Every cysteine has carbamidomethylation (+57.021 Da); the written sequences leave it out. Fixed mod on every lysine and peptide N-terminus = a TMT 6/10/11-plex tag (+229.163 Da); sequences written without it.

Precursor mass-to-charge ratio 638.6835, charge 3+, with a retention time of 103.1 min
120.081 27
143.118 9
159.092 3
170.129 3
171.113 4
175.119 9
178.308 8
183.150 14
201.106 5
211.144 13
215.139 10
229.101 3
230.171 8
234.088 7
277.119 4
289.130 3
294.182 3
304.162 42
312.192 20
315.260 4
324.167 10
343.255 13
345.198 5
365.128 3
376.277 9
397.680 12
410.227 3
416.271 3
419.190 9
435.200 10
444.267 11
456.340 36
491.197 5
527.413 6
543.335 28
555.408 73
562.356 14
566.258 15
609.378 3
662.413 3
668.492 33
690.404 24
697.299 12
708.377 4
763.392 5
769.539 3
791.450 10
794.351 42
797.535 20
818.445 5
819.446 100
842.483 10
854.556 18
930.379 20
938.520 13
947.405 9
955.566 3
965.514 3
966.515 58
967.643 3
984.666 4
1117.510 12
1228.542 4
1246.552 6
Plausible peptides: {"ILVIEGLH[Oxidation]PMFDER": "99%"}
Chemical formula: C84[13C]4H141N20[15N]O24S
Matched intensity: 53%
Species: Arabidopsis thaliana
Matched peaks: 120.081: imm F, 143.118: int(GL-CO), 171.113: int(GL), 175.119: y1, 201.106: int(PM-CO), 229.101: int(PM), 230.171: intact tag, 304.162: y2, 315.260: a1, 324.167: int(GLH[Oxidation]), 343.255: b1, 397.680: y6++, 419.190: y3, 456.340: b2, 491.197: int(PMFD), 527.413: a3, 555.408: b3, 566.258: y4, 609.378: b9++, 668.492: b4, 697.299: y5, 769.539: a5, 794.351: y6, 797.535: b5, 854.556: b6, 930.379: y7-NH3, 947.405: y7, 967.643: b7, 1117.510: y9, 1228.542: y10-H2O, 1246.552: y10

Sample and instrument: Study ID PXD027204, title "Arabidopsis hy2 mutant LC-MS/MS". Source species: Arabidopsis thaliana. Proteins were proteolysed with trypsin. Data were collected with HCD fragmentation on Orbitrap Fusion Lumos.